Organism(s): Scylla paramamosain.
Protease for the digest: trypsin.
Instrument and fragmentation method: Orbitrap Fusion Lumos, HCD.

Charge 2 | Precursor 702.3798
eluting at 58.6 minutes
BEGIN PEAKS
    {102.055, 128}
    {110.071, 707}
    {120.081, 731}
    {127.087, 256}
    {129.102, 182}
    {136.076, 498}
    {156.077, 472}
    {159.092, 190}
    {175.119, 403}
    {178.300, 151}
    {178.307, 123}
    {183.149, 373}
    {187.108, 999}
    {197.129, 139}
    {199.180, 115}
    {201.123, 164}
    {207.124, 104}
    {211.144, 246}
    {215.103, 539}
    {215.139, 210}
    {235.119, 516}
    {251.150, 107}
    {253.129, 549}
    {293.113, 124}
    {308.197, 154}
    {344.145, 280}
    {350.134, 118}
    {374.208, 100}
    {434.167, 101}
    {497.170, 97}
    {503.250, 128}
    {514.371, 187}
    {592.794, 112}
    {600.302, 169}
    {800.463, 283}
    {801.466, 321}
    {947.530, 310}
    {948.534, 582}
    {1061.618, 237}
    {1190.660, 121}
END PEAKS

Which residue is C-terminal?
R = arginine.

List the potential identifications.
  DVEIFGNDILLR (99%)

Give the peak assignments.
[(187.108, "a2+"), (120.081, "imm F"), (215.103, "b2+"), (175.119, "y1+"), (947.530, "y8+"), (800.463, "y7+"), (344.145, "b3+"), (514.371, "y4+"), (102.055, "imm E"), (434.167, "internal FGND")]

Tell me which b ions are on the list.
b2 and b3.

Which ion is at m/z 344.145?
For m/z 344.145, the assignment is b3+: the first 3 residues (DVE), charge 1+.

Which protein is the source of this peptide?
Basement membrane-specific heparan sulfate proteoglycan core protein (O3P69_003490, A0AAW0UMJ9), residues 504 to 515.

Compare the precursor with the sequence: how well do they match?
The m/z calculates to 702.3801, so the error is -0.4 ppm.